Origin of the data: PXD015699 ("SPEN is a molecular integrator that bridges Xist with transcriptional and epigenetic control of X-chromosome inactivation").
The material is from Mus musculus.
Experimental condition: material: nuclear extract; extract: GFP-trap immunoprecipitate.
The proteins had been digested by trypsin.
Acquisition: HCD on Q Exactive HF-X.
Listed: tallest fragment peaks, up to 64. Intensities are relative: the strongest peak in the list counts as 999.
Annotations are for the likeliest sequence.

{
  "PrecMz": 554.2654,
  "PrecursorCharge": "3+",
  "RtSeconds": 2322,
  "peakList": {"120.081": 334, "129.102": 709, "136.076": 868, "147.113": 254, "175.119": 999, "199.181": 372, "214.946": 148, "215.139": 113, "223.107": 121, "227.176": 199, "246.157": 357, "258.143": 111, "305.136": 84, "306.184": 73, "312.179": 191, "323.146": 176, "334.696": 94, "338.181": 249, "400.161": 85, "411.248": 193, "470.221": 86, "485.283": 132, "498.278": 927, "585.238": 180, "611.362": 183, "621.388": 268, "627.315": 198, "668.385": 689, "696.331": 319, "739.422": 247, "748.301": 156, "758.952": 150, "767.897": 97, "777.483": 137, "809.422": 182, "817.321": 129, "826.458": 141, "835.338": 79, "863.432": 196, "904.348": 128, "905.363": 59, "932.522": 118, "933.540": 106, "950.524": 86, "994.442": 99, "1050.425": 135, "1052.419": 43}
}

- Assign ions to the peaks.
  175.119 -> y1 +R, 312.179 -> y2 +H, 411.248 -> y3 +V, 498.278 -> y4 +S, 611.362 -> y5 +L, 306.184 -> y5²⁺, 668.385 -> y6 +G, 334.696 -> y6²⁺, 739.422 -> y7 +A, 826.458 -> y8 +S, 323.146 -> b3 +NAH, 470.221 -> b4 +F, 585.238 -> b5 +D, 748.301 -> b6 +Y, 835.338 -> b7 +S, 1050.425 -> b10 +SAG, 809.422 -> y8-NH3, 305.136 -> b3-H2O, 817.321 -> b7-H2O, 904.348 -> b8-H2O, 258.143 -> int GLS, 400.161 -> int HFD, 120.081 -> imm. F, 136.076 -> imm. Y

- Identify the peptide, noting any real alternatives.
    NAHFDYSSAGLSVHR: 0.99

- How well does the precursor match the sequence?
  Computed m/z 554.2657, giving -0.6 ppm error.

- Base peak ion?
  The ion at m/z 175.119 is y1, corresponding to the last residue (R), charge 1+.

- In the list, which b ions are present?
  b3, b4, b5, b6, b7 and b10.